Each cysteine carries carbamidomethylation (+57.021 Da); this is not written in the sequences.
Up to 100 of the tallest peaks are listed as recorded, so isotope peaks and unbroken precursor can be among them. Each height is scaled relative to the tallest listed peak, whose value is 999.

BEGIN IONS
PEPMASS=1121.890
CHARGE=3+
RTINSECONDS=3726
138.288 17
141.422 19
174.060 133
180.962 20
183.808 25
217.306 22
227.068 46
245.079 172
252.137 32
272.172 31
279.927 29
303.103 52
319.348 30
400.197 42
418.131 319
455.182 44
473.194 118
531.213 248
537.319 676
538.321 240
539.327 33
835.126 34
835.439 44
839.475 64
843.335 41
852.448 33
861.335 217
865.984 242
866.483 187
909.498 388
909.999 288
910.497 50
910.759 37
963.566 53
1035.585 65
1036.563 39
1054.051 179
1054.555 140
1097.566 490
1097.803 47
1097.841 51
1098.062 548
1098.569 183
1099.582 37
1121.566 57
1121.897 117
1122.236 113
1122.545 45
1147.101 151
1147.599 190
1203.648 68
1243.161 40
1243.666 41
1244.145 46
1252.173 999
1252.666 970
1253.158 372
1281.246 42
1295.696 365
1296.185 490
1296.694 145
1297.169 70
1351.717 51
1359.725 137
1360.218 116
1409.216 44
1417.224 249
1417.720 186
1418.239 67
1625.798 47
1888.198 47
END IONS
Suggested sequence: [+42.0106]-MEDLDQSPLVSSSDSPPRPQPAFKYQFVR, 0.90
Modifications: acetylation on the N-terminus
Elemental formula: C149H227N39O48S
Explained intensity: 74%
Protein match: Reticulon-4 (RTN4, Q9NQC3)
Residues: 1-29
Observed mass: 3362.648 Da
Residues the ladder does not order: S12-D14, P16-R29
Peak annotations:
  174.060 b1
  227.068 ED-18 internal
  245.079 ED internal
  303.103 b2
  418.131 b3
  473.194 EDLD internal
  531.213 b4
  843.335 b7-18
  861.335 b7
  865.984 y14(2+)
  866.483 y14(2+)+i
  909.498 y15(2+)
  909.999 y15(2+)+i
  910.497 y15(2+)+2i
  1054.051 y18(2+)
  1054.555 y18(2+)+i
  1097.566 y19(2+)
  1098.062 y19(2+)+i
  1098.569 y19(2+)+2i
  1121.897 precursor(3+)
  1122.236 precursor(3+)+i
  1147.101 y20(2+)
  1147.599 y20(2+)+i
  1203.648 y21(2+)
  1243.161 y22-18(2+)
  1243.666 y22-18(2+)+i
  1252.173 y22(2+)
  1252.666 y22(2+)+i
  1253.158 y22(2+)+2i
  1295.696 y23(2+)
  1359.725 y24(2+)
  1360.218 y24(2+)+i
  1417.224 y25(2+)
  1417.720 y25(2+)+i

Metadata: The sample material stems from Homo sapiens. Protease used: trypsin. Fragmentation was done with HCD.